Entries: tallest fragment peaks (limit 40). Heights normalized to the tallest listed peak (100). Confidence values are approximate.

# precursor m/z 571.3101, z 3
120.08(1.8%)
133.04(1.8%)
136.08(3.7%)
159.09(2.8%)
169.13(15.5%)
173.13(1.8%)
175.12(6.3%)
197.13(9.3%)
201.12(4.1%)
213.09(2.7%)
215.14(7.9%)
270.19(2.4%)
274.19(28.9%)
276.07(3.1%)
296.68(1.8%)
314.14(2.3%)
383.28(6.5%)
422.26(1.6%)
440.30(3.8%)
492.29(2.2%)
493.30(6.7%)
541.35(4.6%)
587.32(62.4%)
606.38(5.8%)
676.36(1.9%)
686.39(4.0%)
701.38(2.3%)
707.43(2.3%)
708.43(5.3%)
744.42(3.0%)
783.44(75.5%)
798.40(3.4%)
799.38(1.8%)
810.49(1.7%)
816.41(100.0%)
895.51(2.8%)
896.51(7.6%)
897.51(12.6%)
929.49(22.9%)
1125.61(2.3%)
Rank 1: RLLGTC(+57.02)DIPVPTDVR (confident)
Molecular formula: C73H126N22O23S
Backbone bonds with an ion: 11 of 14
Protein's organism: Enterobacter cloacae
Peaks accounted for:
| m/z | ion |
|---|---|
| 133.04 | C(cam) immonium |
| 169.13 | internal-PV-CO |
| 175.12 | y1 |
| 197.13 | internal-PV |
| 270.19 | b2 |
| 274.19 | y2 |
| 276.07 | internal-C(+57.02)D |
| 314.14 | internal-PTD |
| 383.28 | b3 |
| 440.30 | b4 |
| 541.35 | b5 |
| 587.32 | y5 |
| 686.39 | y6 |
| 701.38 | b6 |
| 783.44 | y7 |
| 798.40 | b7-H2O |
| 799.38 | b7-NH3 |
| 816.41 | b7 |
| 929.49 | b8 |
| 1125.61 | b10 |

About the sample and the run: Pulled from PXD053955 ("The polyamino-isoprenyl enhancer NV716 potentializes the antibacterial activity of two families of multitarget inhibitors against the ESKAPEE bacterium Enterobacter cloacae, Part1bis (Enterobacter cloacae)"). Derived from Enterobacter cloacae. Sample details: strain: ATCC 23355; material: cell lysate; extract: streptavidin enrichment of click-labelled proteins. Proteolytic enzyme: trypsin. MS/MS acquired on Q Exactive Plus. Multiply charged fragments may be listed at their singly charged m/z, since the data were charge-deconvoluted.